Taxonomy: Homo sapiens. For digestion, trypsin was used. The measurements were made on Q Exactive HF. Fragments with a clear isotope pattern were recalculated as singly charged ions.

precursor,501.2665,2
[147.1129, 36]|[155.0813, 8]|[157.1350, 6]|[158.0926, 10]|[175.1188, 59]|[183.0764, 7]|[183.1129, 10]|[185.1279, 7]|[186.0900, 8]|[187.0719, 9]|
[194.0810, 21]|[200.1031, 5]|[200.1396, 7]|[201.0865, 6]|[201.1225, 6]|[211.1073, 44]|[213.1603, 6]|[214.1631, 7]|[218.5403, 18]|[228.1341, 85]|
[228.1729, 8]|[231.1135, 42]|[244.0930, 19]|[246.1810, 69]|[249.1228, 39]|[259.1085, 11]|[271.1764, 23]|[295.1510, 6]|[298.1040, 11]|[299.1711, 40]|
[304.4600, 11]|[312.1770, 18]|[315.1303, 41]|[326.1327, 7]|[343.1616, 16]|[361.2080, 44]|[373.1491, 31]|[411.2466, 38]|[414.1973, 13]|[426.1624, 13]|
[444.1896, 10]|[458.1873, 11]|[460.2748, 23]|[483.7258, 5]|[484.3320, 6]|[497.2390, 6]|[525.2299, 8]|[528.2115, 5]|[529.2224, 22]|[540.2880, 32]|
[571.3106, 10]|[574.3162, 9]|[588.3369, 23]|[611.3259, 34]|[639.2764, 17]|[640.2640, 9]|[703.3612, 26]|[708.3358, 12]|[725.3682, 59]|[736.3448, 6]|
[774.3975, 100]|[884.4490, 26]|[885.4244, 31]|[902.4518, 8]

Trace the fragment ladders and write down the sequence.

Precursor neutral mass is 1000.518 Da (m/z 501.2665, charge state 2+).

Start at 19.018 (water plus a proton) and follow the y series from the C-terminus:
y1 147.1129: +128.0951 = K
y2 246.1810: +99.0681 = V
y3 361.2080: +115.0270 = D
y4 460.2748: +99.0668 = V
y5 588.3369: +128.0621 = Q
y6 703.3612: +115.0243 = D
y7 774.3975: +71.0363 = A
y8 902.4518: +128.0543 = Q
From the final y ion to the whole peptide (MH+): 99.07 = V

From the N-terminus, the b series, with one proton (1.007) as its origin:
b2 228.1341: +227.1268 = a gap, perhaps A + R, or L/I + N, or Q + V
b3 299.1711: +71.0370 = A
b4 414.1973: +115.0262 = D

The peptide assignment is VQADQVDVK, for which the calculated mass is 1000.519 Da.

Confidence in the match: secure
Peak annotations:
| m/z | ion |
|---|---|
| 147.1129 | y1 |
| 187.0719 | internal AD |
| 200.1031 | internal QA |
| 200.1396 | a2 |
| 211.1073 | b2-NH3 |
| 228.1341 | b2 |
| 244.0930 | internal DQ |
| 246.1810 | y2 |
| 271.1764 | a3 |
| 299.1711 | b3 |
| 315.1303 | internal QAD |
| 343.1616 | internal DQV |
| 361.2080 | y3 |
| 414.1973 | b4 |
| 458.1873 | internal DQVD |
| 460.2748 | y4 |
| 525.2299 | b5-NH3 |
| 571.3106 | y5-NH3 |
| 588.3369 | y5 |
| 703.3612 | y6 |
| 774.3975 | y7 |
| 884.4490 | y8-H2O |
| 885.4244 | y8-NH3 |
| 902.4518 | y8 |